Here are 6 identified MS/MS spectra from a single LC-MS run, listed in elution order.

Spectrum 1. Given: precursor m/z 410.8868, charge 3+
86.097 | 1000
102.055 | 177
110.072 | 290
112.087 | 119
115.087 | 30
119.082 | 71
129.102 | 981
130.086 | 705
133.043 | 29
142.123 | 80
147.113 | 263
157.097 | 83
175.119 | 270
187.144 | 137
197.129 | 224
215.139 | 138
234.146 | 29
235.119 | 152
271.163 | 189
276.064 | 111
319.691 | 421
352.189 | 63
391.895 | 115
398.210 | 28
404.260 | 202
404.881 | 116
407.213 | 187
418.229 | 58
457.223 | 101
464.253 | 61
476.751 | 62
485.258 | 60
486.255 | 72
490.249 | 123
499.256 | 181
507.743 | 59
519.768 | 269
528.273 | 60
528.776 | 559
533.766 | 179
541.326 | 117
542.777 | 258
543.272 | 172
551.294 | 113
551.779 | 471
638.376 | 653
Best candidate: ELREERPSSK [almost certain]
PTMs: none
Molecular formula: C50H87N17O19
Labelled peaks: 86.097 imm. L/I; 102.055 a1; 112.087 imm. R-NH3; 129.102 y1-H2O; 130.086 y1-NH3; 147.113 y1; 215.139 a2; 234.146 y2; 352.189 y6++; 398.210 b6-H2O++; 404.881 prec-H2O+++; 407.213 b6++; 418.229 y4; 486.255 y8-NH3++; 490.249 b8-H2O++; 499.256 b8++; 528.273 b4; 533.766 b9-H2O++; 542.777 b9++; 551.294 y9++

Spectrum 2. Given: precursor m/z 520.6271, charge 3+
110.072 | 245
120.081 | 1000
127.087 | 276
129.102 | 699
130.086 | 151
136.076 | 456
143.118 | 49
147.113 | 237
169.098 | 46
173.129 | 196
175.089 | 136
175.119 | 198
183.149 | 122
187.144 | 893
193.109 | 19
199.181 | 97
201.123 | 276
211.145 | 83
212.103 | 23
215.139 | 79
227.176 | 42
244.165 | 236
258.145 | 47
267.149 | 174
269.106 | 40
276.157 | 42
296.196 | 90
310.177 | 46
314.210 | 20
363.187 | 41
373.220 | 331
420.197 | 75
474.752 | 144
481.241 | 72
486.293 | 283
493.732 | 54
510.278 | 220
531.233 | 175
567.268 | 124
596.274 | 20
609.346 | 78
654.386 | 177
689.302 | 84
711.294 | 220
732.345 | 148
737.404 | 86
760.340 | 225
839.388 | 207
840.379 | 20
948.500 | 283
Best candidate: ISLLANPNQVHPTR [almost certain]
PTMs: none
Molecular formula: C68H114N22O20
Labelled peaks: 110.072 imm. H; 173.129 a2; 175.119 y1; 201.123 b2; 296.196 b3-H2O; 314.210 b3; 373.220 y3; 474.752 y8++; 510.278 y4; 609.346 y5; 737.404 y6; 948.500 y8

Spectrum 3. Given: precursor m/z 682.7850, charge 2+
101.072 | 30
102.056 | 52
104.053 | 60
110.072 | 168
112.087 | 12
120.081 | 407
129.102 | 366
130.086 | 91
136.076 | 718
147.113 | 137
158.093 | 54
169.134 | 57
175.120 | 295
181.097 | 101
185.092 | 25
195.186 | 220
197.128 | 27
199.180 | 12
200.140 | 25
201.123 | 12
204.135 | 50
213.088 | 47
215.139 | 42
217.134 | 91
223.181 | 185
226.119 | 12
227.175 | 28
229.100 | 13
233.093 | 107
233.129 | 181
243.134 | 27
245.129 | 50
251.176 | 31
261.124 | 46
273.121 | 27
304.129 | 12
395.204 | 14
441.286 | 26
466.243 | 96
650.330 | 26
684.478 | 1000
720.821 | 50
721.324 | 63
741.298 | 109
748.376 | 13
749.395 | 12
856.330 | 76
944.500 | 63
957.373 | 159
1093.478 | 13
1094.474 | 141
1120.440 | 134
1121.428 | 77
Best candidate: FPYTDC(cam)DAYGR [almost certain]
PTMs: carbamidomethylation on C6
Molecular formula: C60H81N15O20S
Labelled peaks: 112.087 imm. R-NH3; 120.081 imm. F; 136.076 imm. Y; 158.093 y1-NH3; 175.120 y1; 217.134 a2; 245.129 b2; 395.204 y3; 466.243 y4; 741.298 y6; 856.330 y7; 957.373 y8; 1120.440 y9

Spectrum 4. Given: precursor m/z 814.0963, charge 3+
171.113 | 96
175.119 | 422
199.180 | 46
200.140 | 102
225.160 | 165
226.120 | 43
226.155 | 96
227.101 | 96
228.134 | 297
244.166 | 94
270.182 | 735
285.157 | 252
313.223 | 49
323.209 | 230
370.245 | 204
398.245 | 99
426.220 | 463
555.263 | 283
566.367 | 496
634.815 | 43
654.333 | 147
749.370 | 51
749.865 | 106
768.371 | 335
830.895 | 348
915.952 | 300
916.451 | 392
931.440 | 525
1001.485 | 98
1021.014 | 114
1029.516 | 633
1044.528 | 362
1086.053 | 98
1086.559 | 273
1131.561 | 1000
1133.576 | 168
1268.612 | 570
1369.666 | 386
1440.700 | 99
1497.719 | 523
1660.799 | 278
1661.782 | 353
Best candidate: VGIIGGLGLYGATHSLYNVEGGHR [almost certain]
PTMs: none
Molecular formula: C109H170N32O32
Labelled peaks: 171.113 internal-GI; 175.119 y1; 228.134 internal-IGG; 270.182 b3; 285.157 internal-GGLG; 426.220 y4; 555.263 y5; 634.815 y11++; 654.333 y6; 749.370 y14++; 768.371 y7; 830.895 y15++; 915.952 y17++; 916.451 y17++ iso1; 931.440 y8; 1021.014 y20-NH3++; 1029.516 y20++; 1044.528 y9; 1086.053 y21++; 1131.561 y10; 1133.576 b23++; 1268.612 y11; 1369.666 y12; 1440.700 y13; 1497.719 y14; 1660.799 y15

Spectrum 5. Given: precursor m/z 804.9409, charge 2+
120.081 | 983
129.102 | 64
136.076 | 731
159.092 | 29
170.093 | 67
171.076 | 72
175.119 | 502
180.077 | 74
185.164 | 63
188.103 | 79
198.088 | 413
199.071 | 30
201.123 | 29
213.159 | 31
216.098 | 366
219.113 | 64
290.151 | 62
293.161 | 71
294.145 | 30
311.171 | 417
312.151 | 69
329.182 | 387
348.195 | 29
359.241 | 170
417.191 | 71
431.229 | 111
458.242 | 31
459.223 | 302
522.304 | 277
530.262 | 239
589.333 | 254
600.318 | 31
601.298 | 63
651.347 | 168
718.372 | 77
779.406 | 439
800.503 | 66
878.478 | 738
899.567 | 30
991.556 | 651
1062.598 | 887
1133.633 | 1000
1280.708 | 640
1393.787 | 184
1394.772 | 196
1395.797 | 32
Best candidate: QSLFAALVQEYALR [almost certain]
PTMs: none
Molecular formula: C74H117N19O21
Labelled peaks: 120.081 imm. F; 136.076 imm. Y; 175.119 y1; 185.164 internal-LV-CO; 188.103 a2; 198.088 b2-H2O; 199.071 b2-NH3; 201.123 internal-SL; 213.159 internal-LV; 216.098 b2; 219.113 internal-FA; 290.151 internal-FAA; 311.171 b3-H2O; 329.182 b3; 348.195 internal-SLF; 359.241 y3; 431.229 y7-NH3++; 458.242 b4-H2O; 459.223 b4-NH3; 522.304 y4; 530.262 b5-NH3; 600.318 b6-H2O; 601.298 b6-NH3; 651.347 y5; 779.406 y6; 878.478 y7; 991.556 y8; 1062.598 y9; 1133.633 y10; 1280.708 y11; 1393.787 y12

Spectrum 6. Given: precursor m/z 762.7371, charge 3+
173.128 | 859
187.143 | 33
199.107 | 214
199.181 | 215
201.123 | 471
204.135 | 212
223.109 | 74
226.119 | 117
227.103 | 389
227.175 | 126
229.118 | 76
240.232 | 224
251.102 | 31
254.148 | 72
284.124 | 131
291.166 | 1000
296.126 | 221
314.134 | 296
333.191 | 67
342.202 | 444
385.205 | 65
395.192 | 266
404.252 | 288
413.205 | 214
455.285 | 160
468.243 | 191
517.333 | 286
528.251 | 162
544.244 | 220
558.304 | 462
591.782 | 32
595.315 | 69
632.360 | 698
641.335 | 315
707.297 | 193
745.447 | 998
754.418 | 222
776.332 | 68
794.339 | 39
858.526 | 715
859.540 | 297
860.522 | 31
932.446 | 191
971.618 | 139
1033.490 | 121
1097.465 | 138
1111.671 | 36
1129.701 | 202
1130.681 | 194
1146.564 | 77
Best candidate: VTPESVMYSYGTLLLDLLSGK [almost certain]
PTMs: none
Molecular formula: C104H168N22O33S
Source protein: Serine/threonine-protein kinase BSK7 (BSK7, F4I3M3)
Labelled peaks: 173.128 a2; 199.107 internal-TP; 199.181 internal-LL-CO; 201.123 b2; 204.135 y2; 223.109 internal-YS-CO; 227.103 internal-PE; 227.175 internal-LL; 229.118 internal-LD; 251.102 internal-YS; 291.166 y3; 296.126 internal-PES-H2O; 314.134 internal-PES; 342.202 internal-LLD; 404.252 y4; 413.205 internal-PESV; 455.285 internal-LLLD; 517.333 y5; 544.244 internal-PESVM; 595.315 b6-H2O; 632.360 y6; 745.447 y7; 858.526 y8; 971.618 y9; 1111.671 y11-H2O; 1129.701 y11

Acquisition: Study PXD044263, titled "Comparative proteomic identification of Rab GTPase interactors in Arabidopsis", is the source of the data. The sample was taken from Arabidopsis thaliana. Conditions of this sample: strain: Col-0; material: roots; treatment: naphthyl acetic acid; dose: 5 µM; time: 3 days after treatment (17 days growth); medium: 0.3x Murashige and Skoog, 1% sucrose, liquid; extract: anti-GFP co-immunoprecipitation of crosslinked microsomes. Proteins were digested with trypsin. Data were collected on Q Exactive.